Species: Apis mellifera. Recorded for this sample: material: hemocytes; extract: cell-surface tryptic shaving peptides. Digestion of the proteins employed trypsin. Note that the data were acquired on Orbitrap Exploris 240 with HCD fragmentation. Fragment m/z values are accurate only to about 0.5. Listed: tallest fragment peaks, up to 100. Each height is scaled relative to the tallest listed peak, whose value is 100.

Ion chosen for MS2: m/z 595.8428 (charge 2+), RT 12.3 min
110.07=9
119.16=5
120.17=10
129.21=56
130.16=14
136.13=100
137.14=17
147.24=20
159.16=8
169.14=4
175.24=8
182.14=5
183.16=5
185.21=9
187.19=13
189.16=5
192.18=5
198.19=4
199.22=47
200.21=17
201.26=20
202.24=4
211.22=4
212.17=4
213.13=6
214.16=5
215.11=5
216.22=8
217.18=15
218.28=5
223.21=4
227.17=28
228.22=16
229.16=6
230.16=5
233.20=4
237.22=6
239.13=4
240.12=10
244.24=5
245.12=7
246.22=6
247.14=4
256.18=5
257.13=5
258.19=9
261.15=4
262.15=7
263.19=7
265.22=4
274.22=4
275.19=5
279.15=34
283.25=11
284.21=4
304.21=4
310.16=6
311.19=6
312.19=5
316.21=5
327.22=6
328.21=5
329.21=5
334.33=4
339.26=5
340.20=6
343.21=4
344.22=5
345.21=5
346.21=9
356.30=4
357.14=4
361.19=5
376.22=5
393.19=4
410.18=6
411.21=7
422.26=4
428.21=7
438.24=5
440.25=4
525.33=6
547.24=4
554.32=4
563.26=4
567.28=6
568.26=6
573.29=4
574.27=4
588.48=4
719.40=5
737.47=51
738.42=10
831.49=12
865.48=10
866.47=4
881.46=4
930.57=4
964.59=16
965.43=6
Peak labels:
y1 +K: 147.24
y2 +Y: 310.16
y3 +T: 411.21
y4 +N: 525.33
y6 +PD: 737.47
y7 +K: 865.48
y8 +V: 964.59
b2 +LI: 227.17
b8: 881.46
y1-18: 129.21
y6-18: 719.40
a2: 199.22
imm(Y): 136.13
y6 isotope: 738.42
y7 isotope: 866.47
y8 isotope: 965.43
Peptide: LIVKPDNTYK
Conf.: firm, 99%
Modified residues: none; Formula: C55H91N13O16; Calculated monoisotopic mass: 1189.6707 Da; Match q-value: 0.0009; Protein: Calreticulin (409165, A0A7M7GLV6); Species: Apis mellifera